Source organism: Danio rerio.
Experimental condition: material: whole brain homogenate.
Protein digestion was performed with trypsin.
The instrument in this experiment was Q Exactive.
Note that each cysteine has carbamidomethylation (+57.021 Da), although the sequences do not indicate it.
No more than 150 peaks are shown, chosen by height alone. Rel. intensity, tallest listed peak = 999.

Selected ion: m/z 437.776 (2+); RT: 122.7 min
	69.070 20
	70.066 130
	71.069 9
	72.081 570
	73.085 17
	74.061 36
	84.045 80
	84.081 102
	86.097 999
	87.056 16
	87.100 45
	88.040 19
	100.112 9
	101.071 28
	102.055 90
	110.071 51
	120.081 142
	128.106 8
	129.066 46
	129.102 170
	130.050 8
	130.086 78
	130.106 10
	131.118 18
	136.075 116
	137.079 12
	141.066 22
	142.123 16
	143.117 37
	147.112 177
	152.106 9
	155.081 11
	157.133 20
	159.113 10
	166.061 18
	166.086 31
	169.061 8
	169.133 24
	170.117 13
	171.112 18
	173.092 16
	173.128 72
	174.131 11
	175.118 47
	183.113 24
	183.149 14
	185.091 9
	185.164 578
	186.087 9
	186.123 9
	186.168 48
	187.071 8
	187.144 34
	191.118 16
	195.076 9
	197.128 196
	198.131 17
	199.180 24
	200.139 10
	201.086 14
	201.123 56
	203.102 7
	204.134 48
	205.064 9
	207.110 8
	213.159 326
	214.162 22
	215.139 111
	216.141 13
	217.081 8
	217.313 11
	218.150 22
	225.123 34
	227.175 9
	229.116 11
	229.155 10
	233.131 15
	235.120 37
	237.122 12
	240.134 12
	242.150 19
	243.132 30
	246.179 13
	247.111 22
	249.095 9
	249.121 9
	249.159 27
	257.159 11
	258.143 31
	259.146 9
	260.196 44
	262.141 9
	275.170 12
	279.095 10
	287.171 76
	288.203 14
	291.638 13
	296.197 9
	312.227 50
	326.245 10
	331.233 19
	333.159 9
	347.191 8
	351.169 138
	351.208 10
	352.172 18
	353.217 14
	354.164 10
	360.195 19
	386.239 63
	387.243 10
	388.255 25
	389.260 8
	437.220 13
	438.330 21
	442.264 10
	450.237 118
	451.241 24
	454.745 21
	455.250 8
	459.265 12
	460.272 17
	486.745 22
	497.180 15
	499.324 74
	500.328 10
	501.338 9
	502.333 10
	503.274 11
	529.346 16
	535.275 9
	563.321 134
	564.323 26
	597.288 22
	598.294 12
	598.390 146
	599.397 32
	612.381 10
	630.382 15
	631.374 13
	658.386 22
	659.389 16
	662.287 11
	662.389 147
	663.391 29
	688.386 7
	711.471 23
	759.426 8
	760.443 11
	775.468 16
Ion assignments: 147.11 y1, 204.13 y2, 351.17 y3, 450.24 y4, 563.32 y5, 662.39 y6, 775.47 y7, 213.16 b2, 312.23 b3, 129.10 y1-H2O, 130.09 y1-NH3, 186.12 y2-H2O, 287.17 y3-CH4SO, 333.16 y3-H2O, 386.24 y4-CH4SO, 499.32 y5-CH4SO, 598.39 y6-CH4SO, 711.47 y7-CH4SO, 185.16 a2, 205.06 int. M(ox)G, 247.11 int. VM(ox), 326.25 int. LVL, 360.20 int. LVM(ox), 459.27 int. VLVM(ox), 72.08 V immonium, 84.08 K-NH3 immonium, 86.10 L/I immonium, 73.09 V immonium 13C, 87.10 L/I immonium 13C, 130.11 y1-H2O 13C, 186.17 a2 13C, 214.16 b2 13C, 352.17 y3 13C, 387.24 y4-CH4SO 13C, 451.24 y4 13C, 500.33 y5-CH4SO 13C, 564.32 y5 13C, 599.40 y6-CH4SO 13C, 663.39 y6 13C
Rank 1: VLVLVM(ox)GK [almost certain, 99%]
PTMs: oxidation on M6
Formula: C40H75N9O10S
Cleavages seen: 7 of 7
Source protein: Profilin (pfn2a, Q6AZA1)
Location: 108-115
Residues the ladder does not order: none